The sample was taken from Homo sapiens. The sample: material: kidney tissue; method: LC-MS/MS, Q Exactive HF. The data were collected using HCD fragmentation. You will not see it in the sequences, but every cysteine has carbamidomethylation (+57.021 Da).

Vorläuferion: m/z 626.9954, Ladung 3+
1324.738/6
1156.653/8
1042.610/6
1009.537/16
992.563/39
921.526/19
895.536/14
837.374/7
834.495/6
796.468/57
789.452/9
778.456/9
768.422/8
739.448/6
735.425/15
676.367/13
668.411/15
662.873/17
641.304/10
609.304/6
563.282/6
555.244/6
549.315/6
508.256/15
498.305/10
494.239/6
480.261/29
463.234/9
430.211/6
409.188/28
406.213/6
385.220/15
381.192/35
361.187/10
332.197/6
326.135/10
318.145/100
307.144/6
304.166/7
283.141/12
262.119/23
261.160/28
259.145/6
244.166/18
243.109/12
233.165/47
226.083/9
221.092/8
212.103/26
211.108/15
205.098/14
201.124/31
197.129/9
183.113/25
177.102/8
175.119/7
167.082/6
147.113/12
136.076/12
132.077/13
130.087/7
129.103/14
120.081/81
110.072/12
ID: EVDPNPANFVGAGIIHTK
Chance of being right: 99%
Other contenders: none close
Modified residues: none; Formula: C84H131N23O26; Mass error: +0.4 ppm; Intensity explained: 39%; Taxon: Homo sapiens
Explained peaks: 147.113 y1 | 385.220 y3 | 498.305 y4 | 668.411 y6 | 739.448 y7 | 796.468 y8 | 895.536 y9 | 1042.610 y10 | 1156.653 y11 | 1324.738 y13 | 662.873 y13++ | 768.422 y15++ | 555.244 b5 | 837.374 b8 | 129.103 y1-H2O | 130.087 y1-NH3 | 778.456 y8-H2O | 211.108 b2-H2O | 326.135 b3-H2O | 201.124 a2 | 283.141 int. NPA | 304.166 int. FVG | 361.187 int. NFV | 430.211 int. PANF | 494.239 int. PNPAN | 641.304 int. PNPANF | 110.072 imm H | 120.081 imm F